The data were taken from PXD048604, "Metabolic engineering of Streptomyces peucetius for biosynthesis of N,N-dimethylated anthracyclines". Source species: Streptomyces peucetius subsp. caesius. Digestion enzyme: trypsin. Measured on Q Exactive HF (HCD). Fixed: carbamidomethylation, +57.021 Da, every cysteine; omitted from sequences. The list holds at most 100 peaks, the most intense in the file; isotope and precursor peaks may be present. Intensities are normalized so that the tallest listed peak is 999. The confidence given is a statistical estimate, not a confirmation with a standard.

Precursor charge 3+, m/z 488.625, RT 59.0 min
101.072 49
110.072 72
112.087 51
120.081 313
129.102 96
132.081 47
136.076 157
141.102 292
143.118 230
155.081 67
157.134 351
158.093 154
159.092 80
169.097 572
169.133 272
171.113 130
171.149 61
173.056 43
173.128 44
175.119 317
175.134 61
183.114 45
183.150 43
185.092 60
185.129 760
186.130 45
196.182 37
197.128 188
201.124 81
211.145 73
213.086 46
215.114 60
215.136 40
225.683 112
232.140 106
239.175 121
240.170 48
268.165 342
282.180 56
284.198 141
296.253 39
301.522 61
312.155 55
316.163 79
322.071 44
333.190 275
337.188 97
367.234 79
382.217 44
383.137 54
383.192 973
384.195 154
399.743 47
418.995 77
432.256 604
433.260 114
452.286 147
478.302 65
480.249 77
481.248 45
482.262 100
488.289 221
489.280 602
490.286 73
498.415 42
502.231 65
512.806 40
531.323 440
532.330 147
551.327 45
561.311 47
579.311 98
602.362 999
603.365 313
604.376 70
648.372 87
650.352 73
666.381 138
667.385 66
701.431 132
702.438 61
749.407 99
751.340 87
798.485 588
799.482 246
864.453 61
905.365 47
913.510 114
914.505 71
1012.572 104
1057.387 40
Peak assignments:
- 175.119: y(1)
- 232.140: y(2)
- 333.190: y(3)
- 432.256: y(4)
- 531.323: y(5)
- 602.362: y(6)
- 701.431: y(7)
- 798.485: y(8)
- 399.743: y(8)(2+)
- 913.510: y(9)
- 1012.572: y(10)
- 185.129: b(2)
- 284.198: b(3)
- 452.286: b(5)
- 666.381: b(7)
- 158.093: y(1)-NH3
- 215.114: y(2)-NH3
- 316.163: y(3)-NH3
- 648.372: b(7)-H2O
- 157.134: a(2)
- 141.102: int. PA-CO
- 143.118: int. AV-CO
- 169.097: int. PA
- 169.133: int. VP-CO
- 171.113: int. AV
- 173.128: int. VT-CO
- 183.114: int. VT-H2O
- 185.092: int. DP-CO
- 197.128: int. VP
- 201.124: int. VT
- 213.086: int. DP
- 268.165: int. AVP
- 312.155: int. VDP
- 367.234: int. VPAV
- 383.192: int. PAVD
- 480.249: int. PAVDP
- 579.311: int. PAVDPV
- 112.087: imm R-NH3
- 186.130: b(2)+i
- 384.195: int. PAVD+i
- 433.260: y(4)+i
- 481.248: int. PAVDP+i
- 532.330: y(5)+i
- 603.365: y(6)+i
- 667.385: b(7)+i
- 702.438: y(7)+i
- 799.482: y(8)+i
- 914.505: y(9)+i
Top hit: LAVPAVDPVAVVTGR, 0.99
Modifications: none
Theoretical neutral mass: 1462.8508 Da
Cleavages seen: 12 of 14
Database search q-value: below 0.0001
Measured neutral mass: 1462.853 Da